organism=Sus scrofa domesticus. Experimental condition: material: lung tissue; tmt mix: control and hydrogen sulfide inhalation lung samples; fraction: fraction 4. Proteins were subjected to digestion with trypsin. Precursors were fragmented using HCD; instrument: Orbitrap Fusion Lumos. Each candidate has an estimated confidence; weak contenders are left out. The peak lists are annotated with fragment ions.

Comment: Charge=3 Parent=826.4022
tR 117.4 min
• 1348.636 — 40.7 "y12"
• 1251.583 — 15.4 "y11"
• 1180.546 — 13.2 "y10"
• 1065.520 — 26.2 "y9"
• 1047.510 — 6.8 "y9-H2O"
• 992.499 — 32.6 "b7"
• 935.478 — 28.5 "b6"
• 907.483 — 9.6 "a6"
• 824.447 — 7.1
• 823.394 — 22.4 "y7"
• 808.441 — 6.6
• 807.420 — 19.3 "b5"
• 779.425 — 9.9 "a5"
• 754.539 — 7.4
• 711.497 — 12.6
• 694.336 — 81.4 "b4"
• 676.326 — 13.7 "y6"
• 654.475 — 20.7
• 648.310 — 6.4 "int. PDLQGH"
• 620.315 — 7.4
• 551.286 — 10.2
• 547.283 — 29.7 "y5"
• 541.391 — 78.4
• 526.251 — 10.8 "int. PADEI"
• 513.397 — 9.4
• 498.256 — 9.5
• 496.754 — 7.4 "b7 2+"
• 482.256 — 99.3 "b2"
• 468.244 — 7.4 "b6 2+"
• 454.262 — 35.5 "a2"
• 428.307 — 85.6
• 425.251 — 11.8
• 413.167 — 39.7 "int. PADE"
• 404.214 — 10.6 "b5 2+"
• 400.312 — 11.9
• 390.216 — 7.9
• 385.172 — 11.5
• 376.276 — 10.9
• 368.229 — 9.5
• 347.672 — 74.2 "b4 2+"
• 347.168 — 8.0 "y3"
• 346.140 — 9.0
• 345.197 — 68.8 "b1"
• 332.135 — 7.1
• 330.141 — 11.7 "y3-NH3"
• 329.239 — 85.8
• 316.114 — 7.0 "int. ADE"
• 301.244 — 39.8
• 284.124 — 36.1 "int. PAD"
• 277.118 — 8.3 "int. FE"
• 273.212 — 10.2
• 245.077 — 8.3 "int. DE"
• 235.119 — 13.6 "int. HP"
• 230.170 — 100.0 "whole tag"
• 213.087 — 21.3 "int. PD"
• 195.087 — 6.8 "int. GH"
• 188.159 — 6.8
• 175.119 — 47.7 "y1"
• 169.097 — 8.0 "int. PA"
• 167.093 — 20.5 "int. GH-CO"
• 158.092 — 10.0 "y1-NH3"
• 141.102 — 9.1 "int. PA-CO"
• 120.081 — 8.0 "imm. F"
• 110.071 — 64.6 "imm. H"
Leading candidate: (tmt)-DHPDLQGHPADEIFESIGDR (prob. 99%)
Elemental formula: C104[13C]4H162N29[15N]O37
Mass error: +1.0 ppm
Bond coverage: 15 of 19
Organism: Sus scrofa
Measured neutral mass: 2476.185 Da
Order not fixed by the main ion series: P3-D4, E12-I13, S16-I17, G18-D19